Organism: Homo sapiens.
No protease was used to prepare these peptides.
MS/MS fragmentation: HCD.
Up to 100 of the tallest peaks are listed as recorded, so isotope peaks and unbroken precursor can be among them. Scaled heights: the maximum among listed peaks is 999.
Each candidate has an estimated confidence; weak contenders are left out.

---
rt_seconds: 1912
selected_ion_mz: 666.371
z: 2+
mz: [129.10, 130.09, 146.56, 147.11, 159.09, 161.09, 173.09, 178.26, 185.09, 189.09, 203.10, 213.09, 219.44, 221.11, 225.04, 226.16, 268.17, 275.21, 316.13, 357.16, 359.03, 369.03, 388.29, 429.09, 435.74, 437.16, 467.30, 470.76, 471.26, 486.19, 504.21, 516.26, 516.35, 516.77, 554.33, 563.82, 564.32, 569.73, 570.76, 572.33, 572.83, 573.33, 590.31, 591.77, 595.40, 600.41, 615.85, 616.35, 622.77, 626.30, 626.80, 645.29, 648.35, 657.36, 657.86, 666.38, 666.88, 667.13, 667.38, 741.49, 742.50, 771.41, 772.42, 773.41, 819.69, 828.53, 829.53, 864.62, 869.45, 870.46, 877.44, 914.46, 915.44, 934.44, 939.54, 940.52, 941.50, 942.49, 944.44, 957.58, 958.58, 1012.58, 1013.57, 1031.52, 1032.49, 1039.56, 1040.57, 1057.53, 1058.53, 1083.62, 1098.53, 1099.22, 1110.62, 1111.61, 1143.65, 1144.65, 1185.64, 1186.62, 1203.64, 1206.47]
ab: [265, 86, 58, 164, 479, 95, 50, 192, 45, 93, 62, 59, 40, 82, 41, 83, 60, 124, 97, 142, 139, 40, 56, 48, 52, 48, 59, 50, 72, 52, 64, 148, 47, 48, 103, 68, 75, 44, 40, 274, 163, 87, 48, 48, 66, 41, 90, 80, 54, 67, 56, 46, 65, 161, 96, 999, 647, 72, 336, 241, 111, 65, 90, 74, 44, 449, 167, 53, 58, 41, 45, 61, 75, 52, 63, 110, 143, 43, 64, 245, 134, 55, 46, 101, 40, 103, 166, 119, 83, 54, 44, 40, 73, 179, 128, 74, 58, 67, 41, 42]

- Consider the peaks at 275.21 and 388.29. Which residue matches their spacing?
  The residue mass of leucine or isoleucine (L/I) is 113.08, which matches the gap of 113.08.

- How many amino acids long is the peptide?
  11 amino acid residues.

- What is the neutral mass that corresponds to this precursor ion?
  From (m/z − 1.00728) × 2 we get 1330.727 Da.

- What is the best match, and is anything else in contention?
  TSWESPKQIKK (prob. 99%)

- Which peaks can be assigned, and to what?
  147.11: y1+
275.21: y2+
388.29: y3+
516.35: y4+
741.49: y6+
828.53: y7+
957.58: y8+
1143.65: y9+
572.33: y9++
615.85: y10++
189.09: b2+
504.21: b4+
944.44: b8+
1057.53: b9+
1185.64: b10+
129.10: y1-H2O+
130.09: y1-NH3+
563.82: y9-NH3++
357.16: b3-H2O+
486.19: b4-H2O+
161.09: a2+
657.36: precursor-H2O++
467.30: int. PKQI
595.40: int. PKQIK
159.09: imm. W
564.32: y9-NH3++ isotope
572.83: y9++ isotope
573.33: y9++ 2nd isotope
616.35: y10++ isotope
657.86: precursor-H2O++ isotope
742.50: y6+ isotope
829.53: y7+ isotope
958.58: y8+ isotope
1058.53: b9+ isotope
1144.65: y9+ isotope